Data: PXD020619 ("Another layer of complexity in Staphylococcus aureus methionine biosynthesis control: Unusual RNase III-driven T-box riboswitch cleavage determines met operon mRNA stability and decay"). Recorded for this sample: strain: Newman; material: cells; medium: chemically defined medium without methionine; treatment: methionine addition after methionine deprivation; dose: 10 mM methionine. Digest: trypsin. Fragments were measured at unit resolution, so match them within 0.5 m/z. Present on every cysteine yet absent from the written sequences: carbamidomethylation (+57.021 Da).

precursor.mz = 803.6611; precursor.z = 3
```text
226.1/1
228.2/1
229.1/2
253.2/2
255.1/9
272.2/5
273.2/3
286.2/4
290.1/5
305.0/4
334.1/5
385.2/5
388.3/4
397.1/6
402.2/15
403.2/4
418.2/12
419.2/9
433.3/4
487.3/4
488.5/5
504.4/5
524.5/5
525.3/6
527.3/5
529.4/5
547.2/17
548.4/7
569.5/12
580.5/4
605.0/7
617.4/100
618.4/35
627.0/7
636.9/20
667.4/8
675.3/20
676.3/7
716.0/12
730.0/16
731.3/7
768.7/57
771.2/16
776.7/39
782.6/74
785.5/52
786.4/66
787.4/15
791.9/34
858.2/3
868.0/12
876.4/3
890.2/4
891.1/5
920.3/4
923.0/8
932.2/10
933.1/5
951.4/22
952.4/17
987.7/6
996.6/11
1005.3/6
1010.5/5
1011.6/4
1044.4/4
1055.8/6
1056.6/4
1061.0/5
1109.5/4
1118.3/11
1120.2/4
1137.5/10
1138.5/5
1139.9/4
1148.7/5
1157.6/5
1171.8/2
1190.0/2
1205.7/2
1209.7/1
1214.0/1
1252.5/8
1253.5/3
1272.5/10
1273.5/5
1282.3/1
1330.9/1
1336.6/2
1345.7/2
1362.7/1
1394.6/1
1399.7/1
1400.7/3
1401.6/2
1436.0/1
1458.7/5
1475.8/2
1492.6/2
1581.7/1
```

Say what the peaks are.
290.1 [y2], 418.2 [y3], 547.2 [y4], 675.3 [y5], 951.4 [y7], 1137.5 [y8], 569.5 [y8++], 1252.5 [y9], 667.4 [b6], 1010.5 [b10], 1157.6 [b11], 1272.5 [b12], 636.9 [b12++], 1458.7 [b13], 730.0 [b13++], 868.0 [b15++], 932.2 [b16++], 996.6 [b17++], 1118.3 [b19++], 786.4 [y6-H2O], 923.0 [b16-H2O++], 548.4 [y4 isotope], 676.3 [y5 isotope], 787.4 [y6-H2O isotope], 952.4 [y7 isotope], 1011.6 [b10 isotope], 1138.5 [y8 isotope], 1253.5 [y9 isotope], 1273.5 [b12 isotope]

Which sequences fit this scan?
* IGETHEGASQM(+15.99)DWM(+15.99)EQEQDR (0.99)

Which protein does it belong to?
Elongation factor G (fusA, A6QEJ9), residues 40 to 59.